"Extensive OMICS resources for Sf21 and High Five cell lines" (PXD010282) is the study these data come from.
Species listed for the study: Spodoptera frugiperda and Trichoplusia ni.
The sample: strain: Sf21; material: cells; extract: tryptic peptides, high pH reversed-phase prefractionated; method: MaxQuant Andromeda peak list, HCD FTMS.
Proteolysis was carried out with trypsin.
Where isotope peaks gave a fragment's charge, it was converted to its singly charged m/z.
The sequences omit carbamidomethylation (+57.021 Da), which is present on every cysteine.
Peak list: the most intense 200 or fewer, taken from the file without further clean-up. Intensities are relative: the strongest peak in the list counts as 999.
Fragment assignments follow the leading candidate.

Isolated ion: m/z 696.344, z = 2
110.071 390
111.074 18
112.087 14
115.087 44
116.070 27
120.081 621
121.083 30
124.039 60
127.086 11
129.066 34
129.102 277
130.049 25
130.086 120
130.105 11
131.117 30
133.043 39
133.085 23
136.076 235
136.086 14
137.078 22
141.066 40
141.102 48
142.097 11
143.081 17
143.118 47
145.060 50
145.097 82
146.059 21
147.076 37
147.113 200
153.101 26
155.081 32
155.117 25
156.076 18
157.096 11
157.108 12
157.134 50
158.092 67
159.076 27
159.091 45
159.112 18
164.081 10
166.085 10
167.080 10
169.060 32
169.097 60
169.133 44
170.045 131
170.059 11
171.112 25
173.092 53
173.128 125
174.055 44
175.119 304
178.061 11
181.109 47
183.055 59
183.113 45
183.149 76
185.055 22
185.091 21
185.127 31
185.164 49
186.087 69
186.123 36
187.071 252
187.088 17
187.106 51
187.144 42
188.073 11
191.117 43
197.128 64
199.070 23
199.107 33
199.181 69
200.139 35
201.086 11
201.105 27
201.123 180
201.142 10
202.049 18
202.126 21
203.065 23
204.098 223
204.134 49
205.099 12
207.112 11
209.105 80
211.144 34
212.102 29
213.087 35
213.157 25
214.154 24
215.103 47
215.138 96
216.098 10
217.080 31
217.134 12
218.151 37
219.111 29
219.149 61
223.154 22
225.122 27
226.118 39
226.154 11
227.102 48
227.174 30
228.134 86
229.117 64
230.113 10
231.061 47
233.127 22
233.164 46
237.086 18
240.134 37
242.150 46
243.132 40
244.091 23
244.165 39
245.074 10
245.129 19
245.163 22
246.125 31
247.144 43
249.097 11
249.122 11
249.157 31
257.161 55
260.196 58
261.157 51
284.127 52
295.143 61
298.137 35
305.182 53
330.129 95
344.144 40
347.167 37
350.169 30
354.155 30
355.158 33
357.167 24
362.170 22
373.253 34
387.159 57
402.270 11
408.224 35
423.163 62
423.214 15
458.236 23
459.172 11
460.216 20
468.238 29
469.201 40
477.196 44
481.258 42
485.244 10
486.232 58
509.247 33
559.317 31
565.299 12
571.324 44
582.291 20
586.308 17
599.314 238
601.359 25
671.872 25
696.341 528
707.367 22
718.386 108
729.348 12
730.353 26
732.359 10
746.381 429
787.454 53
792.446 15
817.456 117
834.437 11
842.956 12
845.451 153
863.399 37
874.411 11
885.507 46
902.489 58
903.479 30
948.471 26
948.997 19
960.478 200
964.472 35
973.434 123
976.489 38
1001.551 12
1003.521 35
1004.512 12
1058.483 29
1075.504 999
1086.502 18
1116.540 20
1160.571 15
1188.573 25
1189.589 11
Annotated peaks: 112.087 -> R-17 immonium, 120.081 -> F immonium, 121.083 -> F immonium iso1, 186.087 -> y2-18, 187.071 -> y2-17, 204.098 -> y2, 205.099 -> y2 iso1, 330.129 -> internal VN[Deamidated]D, 344.144 -> internal N[Deamidated]DI, 362.170 -> internal FVN[Deamidated], 387.159 -> b3, 458.236 -> a4, 469.201 -> b4-17, 477.196 -> internal FVN[Deamidated]D, 486.232 -> b4, 582.291 -> b5-17, 599.314 -> b5, 696.341 -> precursor^2, 718.386 -> a6, 746.381 -> b6, 817.456 -> a7, 845.451 -> b7, 960.478 -> b8, 1058.483 -> b9-17, 1075.504 -> b9
Peptide: DRDVLFVN[Deamidated]DINA - very strong
Molecular formula: C60H94N16O22; Intensity explained: 38%; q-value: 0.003; Precursor neutral mass: 1390.673 Da; Stretches of unproven order: D1-D3, N11-A12